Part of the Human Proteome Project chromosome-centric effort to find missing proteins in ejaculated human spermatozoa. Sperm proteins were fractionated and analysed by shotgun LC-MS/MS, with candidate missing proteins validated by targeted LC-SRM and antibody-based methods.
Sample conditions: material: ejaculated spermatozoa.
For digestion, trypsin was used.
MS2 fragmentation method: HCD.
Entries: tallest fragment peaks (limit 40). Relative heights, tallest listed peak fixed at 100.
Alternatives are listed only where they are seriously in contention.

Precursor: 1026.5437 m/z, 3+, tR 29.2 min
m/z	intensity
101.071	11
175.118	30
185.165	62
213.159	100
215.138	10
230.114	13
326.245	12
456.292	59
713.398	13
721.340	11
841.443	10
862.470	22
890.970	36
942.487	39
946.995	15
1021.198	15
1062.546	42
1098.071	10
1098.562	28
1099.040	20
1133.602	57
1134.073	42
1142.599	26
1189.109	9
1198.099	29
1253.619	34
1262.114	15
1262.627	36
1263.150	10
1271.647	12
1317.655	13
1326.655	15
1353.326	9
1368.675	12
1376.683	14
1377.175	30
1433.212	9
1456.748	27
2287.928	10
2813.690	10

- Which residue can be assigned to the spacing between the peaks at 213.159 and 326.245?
  They sit 113.086 apart, and that matches leucine or isoleucine (L/I) (residue mass 113.084).

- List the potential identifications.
  VLLTQQEAASQQGPGLGKESITQQEPALR
Confidence: confident, 99%

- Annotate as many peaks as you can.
  213.159 b2, 185.165 a2, 456.292 y4, 1133.602 y22^2+, 1062.546 y20^2+, 942.487 y8, 890.970 y17^2+, 1253.619 y24-17^2+, 1377.175 y26^2+ M+1, 175.118 y1, 1198.099 y23^2+, 1456.748 y13, 1142.599 y10, 862.470 y16^2+, 1262.114 y24^2+, 1376.683 y26^2+, 713.398 y6, 1317.655 y25-17^2+, 1271.647 y11, 326.245 b3, 101.071 imm(Q), 215.138 LT internal, 841.443 y7, 1098.071 y21^2+, 1433.212 y27^2+, 1189.109 y23-18^2+

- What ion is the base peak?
  mz=213.159; ion=b2; description=the first 2 residues (VL), charge 1+

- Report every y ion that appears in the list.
  y1, y4, y6, y7, y8, y10, y11, y13, y16, y17, y20, y21, y22, y23, y24, y26 and y27.

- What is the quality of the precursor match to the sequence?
  The calculated m/z equals 1026.5457; accordingly, the error equals -2.0 ppm.